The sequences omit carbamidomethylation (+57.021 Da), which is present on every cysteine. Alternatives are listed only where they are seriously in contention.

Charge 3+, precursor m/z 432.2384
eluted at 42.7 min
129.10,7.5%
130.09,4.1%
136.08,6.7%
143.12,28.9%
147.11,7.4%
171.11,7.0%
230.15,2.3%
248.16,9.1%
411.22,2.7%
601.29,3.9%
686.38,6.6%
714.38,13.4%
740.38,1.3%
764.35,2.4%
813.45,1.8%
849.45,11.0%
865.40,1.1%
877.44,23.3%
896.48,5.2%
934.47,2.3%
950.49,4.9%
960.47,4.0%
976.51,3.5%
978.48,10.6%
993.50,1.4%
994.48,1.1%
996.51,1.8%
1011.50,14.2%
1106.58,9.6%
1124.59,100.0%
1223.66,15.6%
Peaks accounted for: 129.10 [y1-H2O+], 130.09 [y1-NH3+], 136.08 [Y immonium], 143.12 [a2+], 147.11 [y1+], 171.11 [b2+], 230.15 [y2-H2O+], 248.16 [y2+], 411.22 [y3+], 740.38 [y6+], 896.48 [y7+], 993.50 [y8-H2O+], 994.48 [y8-NH3+], 1011.50 [y8+], 1106.58 [y9-H2O+], 1124.59 [y9+], 1223.66 [y10+]
Peptide: AVLDRESLYTK
Confidence in the match: secure
Error: +0.4 ppm; Backbone bonds with an ion: 8 of 10; From protein: Cadherin-4 (CDH4, P55283); Order taken from the database: E6-L8

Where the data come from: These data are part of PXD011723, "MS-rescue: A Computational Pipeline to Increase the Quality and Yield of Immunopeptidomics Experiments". Organism(s): Homo sapiens. Proteolytic digestion was not part of the sample preparation. MS/MS acquired on Orbitrap Fusion Lumos.